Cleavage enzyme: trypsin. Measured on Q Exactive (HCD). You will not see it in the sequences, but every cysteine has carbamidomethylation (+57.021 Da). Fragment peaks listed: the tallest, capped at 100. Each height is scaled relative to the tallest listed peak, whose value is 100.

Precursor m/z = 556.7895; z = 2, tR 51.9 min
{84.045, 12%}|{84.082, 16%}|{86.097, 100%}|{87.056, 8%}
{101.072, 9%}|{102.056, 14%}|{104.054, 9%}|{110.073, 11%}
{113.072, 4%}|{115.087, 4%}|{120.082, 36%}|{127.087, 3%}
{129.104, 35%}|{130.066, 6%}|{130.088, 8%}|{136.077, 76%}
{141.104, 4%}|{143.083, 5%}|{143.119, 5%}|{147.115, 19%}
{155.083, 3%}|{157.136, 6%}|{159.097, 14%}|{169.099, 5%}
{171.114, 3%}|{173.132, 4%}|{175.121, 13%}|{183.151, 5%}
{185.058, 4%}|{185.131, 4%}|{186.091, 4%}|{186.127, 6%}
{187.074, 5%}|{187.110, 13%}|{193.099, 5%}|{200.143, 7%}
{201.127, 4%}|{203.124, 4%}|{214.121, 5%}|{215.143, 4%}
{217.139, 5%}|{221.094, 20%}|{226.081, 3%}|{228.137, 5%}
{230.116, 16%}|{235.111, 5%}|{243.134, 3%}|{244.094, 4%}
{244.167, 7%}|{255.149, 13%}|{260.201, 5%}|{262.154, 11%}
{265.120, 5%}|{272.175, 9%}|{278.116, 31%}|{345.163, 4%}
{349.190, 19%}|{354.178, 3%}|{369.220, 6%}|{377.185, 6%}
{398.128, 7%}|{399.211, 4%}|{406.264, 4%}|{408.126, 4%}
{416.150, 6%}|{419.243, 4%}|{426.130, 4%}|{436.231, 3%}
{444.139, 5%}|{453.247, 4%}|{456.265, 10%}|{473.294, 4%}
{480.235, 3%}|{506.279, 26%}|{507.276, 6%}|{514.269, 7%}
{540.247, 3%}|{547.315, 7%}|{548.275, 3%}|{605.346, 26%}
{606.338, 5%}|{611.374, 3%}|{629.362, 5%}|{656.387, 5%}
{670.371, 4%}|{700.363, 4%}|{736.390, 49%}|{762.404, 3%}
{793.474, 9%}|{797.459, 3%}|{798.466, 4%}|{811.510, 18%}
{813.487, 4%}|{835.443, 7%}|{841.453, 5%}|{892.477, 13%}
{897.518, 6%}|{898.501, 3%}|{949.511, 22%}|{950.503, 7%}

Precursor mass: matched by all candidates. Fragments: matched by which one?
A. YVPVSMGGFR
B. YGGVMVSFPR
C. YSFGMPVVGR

Answer: B, YGGVMVSFPR.

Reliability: 0.99
Explained peaks:
104.054	imm(M)
120.082	imm(F)
136.077	imm(Y)
175.121	y1
193.099	a2
214.121	GGV internal
221.094	b2
255.149	y2-NH3
272.175	y2
278.116	b3
345.163	GGVM internal
349.190	a4
377.185	b4
419.243	y3
506.279	y4
548.275	prec-NH3++
605.346	y5
736.390	y6
892.477	y8
949.511	y9